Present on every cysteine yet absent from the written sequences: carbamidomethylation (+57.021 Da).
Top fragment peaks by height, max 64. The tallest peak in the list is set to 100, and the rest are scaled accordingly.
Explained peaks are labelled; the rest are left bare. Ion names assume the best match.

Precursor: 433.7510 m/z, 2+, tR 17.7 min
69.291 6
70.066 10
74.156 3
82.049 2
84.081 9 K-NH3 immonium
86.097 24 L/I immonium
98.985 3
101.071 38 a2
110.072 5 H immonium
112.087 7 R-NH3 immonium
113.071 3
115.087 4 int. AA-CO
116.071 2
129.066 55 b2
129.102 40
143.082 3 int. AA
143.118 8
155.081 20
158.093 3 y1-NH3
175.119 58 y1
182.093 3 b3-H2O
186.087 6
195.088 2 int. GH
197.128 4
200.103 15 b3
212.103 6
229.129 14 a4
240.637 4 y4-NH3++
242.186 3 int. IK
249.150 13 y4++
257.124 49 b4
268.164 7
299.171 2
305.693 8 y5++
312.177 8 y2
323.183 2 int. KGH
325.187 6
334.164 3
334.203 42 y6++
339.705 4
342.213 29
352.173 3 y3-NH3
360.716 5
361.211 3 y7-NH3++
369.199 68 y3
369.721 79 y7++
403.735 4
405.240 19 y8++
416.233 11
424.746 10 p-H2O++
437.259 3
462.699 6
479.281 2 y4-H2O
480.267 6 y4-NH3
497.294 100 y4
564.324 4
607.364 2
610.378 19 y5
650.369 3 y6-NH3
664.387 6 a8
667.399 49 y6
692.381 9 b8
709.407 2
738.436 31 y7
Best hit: GAAGIKGHR
ID confidence: firm, 99%
Modified residues: none; Calculated monoisotopic mass: 865.4882 Da; Cleavages seen: 8 of 8; Source protein: Collagen alpha-1(III) chain (COL3A1, P02461); Precursor neutral mass: 865.487 Da

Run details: The sample is from Homo sapiens. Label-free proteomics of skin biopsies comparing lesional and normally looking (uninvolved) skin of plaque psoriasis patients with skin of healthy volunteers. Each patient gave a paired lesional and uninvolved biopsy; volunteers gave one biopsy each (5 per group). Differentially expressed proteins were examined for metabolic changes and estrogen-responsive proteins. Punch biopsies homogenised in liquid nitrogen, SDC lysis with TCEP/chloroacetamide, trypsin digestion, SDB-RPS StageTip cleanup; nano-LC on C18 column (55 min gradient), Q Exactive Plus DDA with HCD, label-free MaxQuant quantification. Conditions of this sample: material: healthy skin; clinical group: healthy volunteer. Proteins were proteolysed with trypsin. Fragmentation used: HCD.